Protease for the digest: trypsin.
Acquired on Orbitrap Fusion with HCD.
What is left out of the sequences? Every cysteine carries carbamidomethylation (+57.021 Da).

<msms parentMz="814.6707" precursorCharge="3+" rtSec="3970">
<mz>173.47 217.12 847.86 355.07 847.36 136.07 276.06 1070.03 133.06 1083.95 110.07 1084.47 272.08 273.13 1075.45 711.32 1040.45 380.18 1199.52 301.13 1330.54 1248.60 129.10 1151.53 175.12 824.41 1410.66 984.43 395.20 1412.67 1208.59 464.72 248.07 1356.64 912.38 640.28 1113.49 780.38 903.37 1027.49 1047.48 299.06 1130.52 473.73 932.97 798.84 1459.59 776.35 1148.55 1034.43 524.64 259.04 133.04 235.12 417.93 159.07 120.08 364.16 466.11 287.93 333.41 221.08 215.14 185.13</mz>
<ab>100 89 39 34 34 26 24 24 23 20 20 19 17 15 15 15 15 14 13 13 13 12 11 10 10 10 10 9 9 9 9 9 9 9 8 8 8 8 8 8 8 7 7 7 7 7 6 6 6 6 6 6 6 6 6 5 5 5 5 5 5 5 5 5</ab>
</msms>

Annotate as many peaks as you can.
y1 (175.12) | y3 (395.20) | y5 (640.28) | y6 (711.32) | y7 (824.41) | y8 (984.43) | y10 (1199.52) | y11 (1330.54) | y12 (1459.59) | y13++ (798.84) | y14++ (847.36) | y18++ (1040.45) | y19++ (1083.95) | b2 (276.06) | y15-NH3++ (903.37) | y19-NH3++ (1075.45) | a2 (248.07) | int. EPH (364.16) | imm. H (110.07) | imm. C(cam) (133.04) | imm. Y (136.07) | y14++ iso1 (847.86)

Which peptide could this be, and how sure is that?
DCSGTVEPHEMSQCLANMGYR (prob. 99%)

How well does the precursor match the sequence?
theoretical_mz=814.6696; error=+1.4 ppm.